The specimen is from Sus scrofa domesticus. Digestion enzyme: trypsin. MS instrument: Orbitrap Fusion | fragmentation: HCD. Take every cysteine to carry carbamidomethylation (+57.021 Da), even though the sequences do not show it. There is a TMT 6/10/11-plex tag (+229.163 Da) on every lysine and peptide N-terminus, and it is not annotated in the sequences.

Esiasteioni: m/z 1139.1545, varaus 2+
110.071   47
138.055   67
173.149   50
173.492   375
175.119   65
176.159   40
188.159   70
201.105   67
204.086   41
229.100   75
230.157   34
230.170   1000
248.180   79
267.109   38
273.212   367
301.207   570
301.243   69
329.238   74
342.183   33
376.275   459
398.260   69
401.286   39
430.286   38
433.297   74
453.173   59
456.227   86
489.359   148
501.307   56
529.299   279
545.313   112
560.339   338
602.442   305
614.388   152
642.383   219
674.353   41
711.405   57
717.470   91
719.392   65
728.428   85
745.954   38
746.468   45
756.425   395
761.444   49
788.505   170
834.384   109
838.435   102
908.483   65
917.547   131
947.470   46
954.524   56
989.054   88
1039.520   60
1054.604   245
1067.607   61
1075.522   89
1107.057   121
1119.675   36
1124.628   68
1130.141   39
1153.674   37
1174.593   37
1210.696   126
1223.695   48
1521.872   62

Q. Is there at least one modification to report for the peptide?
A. No reportable modification.

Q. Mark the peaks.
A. y1 376.275 | y2 489.359 | y3 602.442 | y4 717.470 | y5 788.505 | y6 917.547 | y7 1054.604 | y8 1153.674 | y9 1210.696 | y12 1521.872 | y12++ 761.444 | y16++ 989.054 | b1 301.207 | b2 398.260 | b3 529.299 | b4 642.383 | b5 756.425 | b7 954.524 | b8 1067.607 | b9 1124.628 | b10 1223.695 | b14++ 838.435 | a1 273.212 | a3 501.307 | a4 614.388 | a5 728.428 | p-H2O++ 1130.141 | internal-PM-CO 201.105 | internal-PM 229.100 | internal-HE 267.109 | internal-PML 342.183 | internal-HEAD 453.173 | internal-PMLN 456.227 | immonium H 110.071 | intact tag 230.170

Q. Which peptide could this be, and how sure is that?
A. APMLNPTLGVHEADLLK - near certain

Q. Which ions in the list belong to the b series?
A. b1, b2, b3, b4, b5, b7, b8, b9, b10 and b14.

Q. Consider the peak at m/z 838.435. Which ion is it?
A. m/z 838.435 is assigned as b14++, that is, the first 14 residues (APMLNPTLGVHEAD), charge 2+.